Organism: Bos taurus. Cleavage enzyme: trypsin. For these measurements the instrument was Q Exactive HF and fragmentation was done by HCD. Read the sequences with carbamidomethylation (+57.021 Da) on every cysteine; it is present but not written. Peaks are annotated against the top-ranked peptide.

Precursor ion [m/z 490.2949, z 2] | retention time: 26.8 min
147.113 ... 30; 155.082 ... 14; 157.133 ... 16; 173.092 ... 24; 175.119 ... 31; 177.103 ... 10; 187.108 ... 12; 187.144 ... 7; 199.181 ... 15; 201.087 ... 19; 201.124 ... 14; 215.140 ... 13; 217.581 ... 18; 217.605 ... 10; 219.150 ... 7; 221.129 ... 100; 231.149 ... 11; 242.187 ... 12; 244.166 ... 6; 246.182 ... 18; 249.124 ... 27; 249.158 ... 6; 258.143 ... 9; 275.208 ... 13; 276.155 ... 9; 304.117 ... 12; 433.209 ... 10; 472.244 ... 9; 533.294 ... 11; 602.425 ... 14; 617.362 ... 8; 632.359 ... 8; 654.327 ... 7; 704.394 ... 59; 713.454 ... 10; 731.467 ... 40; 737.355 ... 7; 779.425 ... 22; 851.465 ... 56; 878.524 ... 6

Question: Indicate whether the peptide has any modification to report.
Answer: No, there is none to report.

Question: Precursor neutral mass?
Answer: The m/z less the proton mass (1.00728), all multiplied by 2, is 978.575 Da.

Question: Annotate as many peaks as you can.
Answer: [(147.113, "y1 +K"), (275.208, "y2 +K"), (602.425, "y5 +TII"), (731.467, "y6 +E"), (249.124, "b2 +TF"), (713.454, "y6-H2O"), (221.129, "a2")]

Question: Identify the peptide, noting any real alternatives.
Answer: TFETIIKK (99%)

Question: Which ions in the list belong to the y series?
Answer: y1, y2, y5 and y6.

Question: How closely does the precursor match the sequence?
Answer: Using the theoretical m/z of 490.2948, one obtains an error of +0.3 ppm.

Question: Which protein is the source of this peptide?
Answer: Interferon-induced GTP-binding protein Mx1 (MX1, P79135), residues 442 to 449.

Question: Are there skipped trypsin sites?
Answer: Yes; the enzyme missed 1, after K7.